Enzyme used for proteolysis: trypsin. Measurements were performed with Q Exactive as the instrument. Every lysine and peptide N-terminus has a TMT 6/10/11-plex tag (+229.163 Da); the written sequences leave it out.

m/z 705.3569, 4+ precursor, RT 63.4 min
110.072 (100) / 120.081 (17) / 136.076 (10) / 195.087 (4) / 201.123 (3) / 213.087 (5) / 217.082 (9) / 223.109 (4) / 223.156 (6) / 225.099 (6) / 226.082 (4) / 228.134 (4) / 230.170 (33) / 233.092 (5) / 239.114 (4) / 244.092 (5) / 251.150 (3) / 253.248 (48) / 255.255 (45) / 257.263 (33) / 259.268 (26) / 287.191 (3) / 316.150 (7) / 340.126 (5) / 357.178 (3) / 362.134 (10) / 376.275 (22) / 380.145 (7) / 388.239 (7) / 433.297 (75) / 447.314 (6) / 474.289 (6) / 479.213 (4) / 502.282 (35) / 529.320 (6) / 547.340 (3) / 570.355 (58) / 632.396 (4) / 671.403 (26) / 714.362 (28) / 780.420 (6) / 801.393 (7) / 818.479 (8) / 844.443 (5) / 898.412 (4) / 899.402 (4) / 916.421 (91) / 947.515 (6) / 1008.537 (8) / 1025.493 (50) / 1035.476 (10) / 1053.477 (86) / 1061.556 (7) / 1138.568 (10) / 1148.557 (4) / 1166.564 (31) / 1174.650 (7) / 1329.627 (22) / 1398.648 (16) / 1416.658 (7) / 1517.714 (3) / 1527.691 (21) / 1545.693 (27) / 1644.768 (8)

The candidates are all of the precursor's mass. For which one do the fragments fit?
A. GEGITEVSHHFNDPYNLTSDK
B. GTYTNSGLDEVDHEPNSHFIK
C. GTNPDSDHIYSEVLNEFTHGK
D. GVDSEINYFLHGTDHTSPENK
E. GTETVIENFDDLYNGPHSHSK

C

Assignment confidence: 99%
Matched peaks:
- 110.072: imm H
- 120.081: imm F
- 136.076: imm Y
- 195.087: int(HG)
- 213.087: int(PD)
- 217.082: int(SE)
- 223.156: int(HI-28)
- 226.082: int(NE-18)
- 228.134: int(LN)
- 230.170: intact tag
- 239.114: int(TH)
- 244.092: int(NE)
- 251.150: int(HI)
- 287.191: b1
- 316.150: int(SEV)
- 340.126: int(SDH)
- 357.178: int(LNE)
- 362.134: int(YSE-18)
- 376.275: y1
- 380.145: int(YSE)
- 388.239: b2
- 433.297: y2
- 474.289: a3
- 479.213: int(YSEV)
- 502.282: b3
- 570.355: y3
- 671.403: y4
- 714.362: b5
- 801.393: b6
- 818.479: y5
- 898.412: b7-18
- 899.402: b7-17
- 916.421: b7
- 947.515: y6
- 1035.476: b8-18
- 1053.477: b8
- 1061.556: y7
- 1138.568: a9
- 1148.557: b9-18
- 1166.564: b9
- 1174.650: y8
- 1329.627: b10
- 1398.648: b11-18
- 1416.658: b11
- 1517.714: a12
- 1527.691: b12-18
- 1545.693: b12
- 1644.768: b13